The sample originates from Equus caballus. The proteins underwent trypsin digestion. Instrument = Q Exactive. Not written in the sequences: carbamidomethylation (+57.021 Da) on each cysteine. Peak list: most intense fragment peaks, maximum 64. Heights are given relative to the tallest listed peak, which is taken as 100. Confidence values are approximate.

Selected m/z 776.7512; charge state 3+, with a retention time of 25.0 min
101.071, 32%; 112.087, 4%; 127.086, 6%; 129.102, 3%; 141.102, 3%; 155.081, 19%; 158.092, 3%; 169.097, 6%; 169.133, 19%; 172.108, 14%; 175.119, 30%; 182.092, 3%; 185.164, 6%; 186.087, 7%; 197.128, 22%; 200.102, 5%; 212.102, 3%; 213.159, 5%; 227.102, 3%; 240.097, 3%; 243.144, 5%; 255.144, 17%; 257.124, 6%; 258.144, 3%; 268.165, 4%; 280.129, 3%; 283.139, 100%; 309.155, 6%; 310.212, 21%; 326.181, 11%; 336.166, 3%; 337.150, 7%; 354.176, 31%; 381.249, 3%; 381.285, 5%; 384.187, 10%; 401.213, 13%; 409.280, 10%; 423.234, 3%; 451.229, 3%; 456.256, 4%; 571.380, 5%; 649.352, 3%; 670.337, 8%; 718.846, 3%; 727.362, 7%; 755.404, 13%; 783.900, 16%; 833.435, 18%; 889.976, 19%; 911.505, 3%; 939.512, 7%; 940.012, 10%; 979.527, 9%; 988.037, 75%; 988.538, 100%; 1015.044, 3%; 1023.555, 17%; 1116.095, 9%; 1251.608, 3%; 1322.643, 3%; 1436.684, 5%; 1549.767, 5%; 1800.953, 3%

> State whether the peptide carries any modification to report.
The answer is no.

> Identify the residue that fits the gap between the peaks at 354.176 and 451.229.
It works out to 97.053, which fits proline (P) (residue mass 97.053).

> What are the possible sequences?
PGQAPVLVINANNERPSGIPER
How sure: 90%

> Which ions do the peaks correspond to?
101.071	immonium Q
112.087	immonium R-NH3
127.086	a_2
141.102	AP-CO internal
155.081	b_2
158.092	y_1-NH3
169.097	AP internal
169.133	PV-CO internal
172.108	QA-CO internal
175.119	y_1
185.164	VL-CO internal
186.087	GQ internal
197.128	PV internal
200.102	QA internal
213.159	VL internal
227.102	PE internal
255.144	a_3
257.124	GQA internal
258.144	SGI internal
268.165	APV internal
283.139	b_3
310.212	PVL internal
326.181	a_4
336.166	b_4-H2O
337.150	b_4-NH3
354.176	b_4
381.249	APVL internal
384.187	y_3-NH3
401.213	y_3
409.280	PVLV internal
423.234	a_5
451.229	b_5
456.256	y_8++
670.337	y_12++
718.846	y_13-NH3++
727.362	y_13++
755.404	y_7
783.900	y_14++
833.435	y_15++
889.976	y_16++
911.505	y_8
939.512	y_17++
940.012	y_17++ 13C
979.527	y_18-NH3++
988.037	y_18++
988.538	y_18++ 13C
1015.044	y_19-NH3++
1023.555	y_19++
1116.095	y_21++
1251.608	y_11-NH3
1322.643	y_12-NH3
1436.684	y_13-NH3
1549.767	y_14-NH3

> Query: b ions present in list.
b2, b3, b4 and b5.